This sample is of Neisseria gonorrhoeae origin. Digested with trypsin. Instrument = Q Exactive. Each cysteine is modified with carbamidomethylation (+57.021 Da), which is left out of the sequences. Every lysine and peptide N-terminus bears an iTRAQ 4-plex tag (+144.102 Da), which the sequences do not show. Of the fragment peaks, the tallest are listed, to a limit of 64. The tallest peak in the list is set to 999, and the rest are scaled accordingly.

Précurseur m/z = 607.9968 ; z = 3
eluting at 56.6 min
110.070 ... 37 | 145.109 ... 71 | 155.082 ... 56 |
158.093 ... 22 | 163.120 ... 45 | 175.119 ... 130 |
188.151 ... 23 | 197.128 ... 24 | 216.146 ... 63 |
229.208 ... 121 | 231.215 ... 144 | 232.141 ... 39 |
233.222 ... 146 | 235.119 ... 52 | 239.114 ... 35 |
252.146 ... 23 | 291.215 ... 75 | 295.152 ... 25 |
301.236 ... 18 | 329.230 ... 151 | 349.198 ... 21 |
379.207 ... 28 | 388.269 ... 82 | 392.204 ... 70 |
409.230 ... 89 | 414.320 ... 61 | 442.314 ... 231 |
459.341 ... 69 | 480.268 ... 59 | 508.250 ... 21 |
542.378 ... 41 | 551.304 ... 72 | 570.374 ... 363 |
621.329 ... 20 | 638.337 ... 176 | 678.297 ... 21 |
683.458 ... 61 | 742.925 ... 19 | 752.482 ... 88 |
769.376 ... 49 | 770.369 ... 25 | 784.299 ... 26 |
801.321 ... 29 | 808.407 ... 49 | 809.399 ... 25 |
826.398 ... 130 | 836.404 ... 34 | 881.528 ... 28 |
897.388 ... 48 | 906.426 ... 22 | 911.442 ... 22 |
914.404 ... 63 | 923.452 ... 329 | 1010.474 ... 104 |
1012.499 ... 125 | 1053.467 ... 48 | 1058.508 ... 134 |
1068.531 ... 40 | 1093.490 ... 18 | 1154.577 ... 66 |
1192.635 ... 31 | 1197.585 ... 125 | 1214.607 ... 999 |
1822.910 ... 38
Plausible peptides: {"ALLQISEPGMSAAPHR": "99%"}
Modified residues: only the fixed ones; Elemental formula: C76[13C]3H132N23[15N]O23S; Precursor error: -0.2 ppm; Intensity explained: 46%; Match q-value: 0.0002; Protein match: Chaperone protein HscA homolog (hscA, Q5F8E8); Position in protein: 2-17; Neutral mass: 1820.969 Da; Stretches of unproven order: S6-E7, P14-H15
Peak annotations:
mz,ion
110.070,immonium H
145.109,whole tag
155.082,int(PG)
158.093,y1-NH3
175.119,y1
188.151,a1
216.146,b1
235.119,int(PH)
295.152,y2-NH3
301.236,a2
329.230,b2
392.204,y3-NH3
409.230,y3
414.320,a3
442.314,b3
480.268,y4
542.378,a4
551.304,y5
570.374,b4
638.337,y6
683.458,b5
752.482,b6-H2O
769.376,y7
826.398,y8
881.528,b7-H2O
906.426,y9-NH3
923.452,y9